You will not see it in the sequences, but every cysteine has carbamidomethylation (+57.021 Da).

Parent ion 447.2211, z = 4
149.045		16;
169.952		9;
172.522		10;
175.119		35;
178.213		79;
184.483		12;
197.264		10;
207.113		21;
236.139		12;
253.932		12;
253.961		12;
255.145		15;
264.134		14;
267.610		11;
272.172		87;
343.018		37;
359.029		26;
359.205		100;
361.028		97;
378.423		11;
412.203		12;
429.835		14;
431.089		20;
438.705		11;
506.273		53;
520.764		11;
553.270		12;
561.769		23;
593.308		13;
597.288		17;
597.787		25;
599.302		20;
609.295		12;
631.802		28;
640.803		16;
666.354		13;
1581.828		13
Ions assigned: 359.205 is y3, 272.172 is y2, 506.273 is y4, 175.119 is y1, 631.802 is b12-H2O 2+, 597.787 is b11 2+ isotope, 561.769 is b10 2+, 597.288 is b11 2+, 640.803 is b12 2+, 255.145 is y2-NH3, 264.134 is b5 2+, 593.308 is y5
Sequences that fit:
- M(+15.99)PKPGLDHTEASFSPR - probable, 90%
Modified residues: oxidation on M1
Molecular formula: C77H120N22O25S
Mass error: +2.1 ppm
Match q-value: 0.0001
Protein: Inter-alpha-trypsin inhibitor heavy chain 4 (ITIH4, F7GAG4)
Residues: 634-649
Protein's organism: Macaca mulatta
Observed mass: 1784.855 Da
Residues whose order the peaks leave open: M1-G5, L6-E10

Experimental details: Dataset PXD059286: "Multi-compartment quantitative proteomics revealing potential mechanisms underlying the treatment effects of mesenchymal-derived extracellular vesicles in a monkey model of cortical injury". The sample derives from Macaca mulatta. The digestion used trypsin. Instrument = Orbitrap Fusion Lumos; fragmentation = HCD.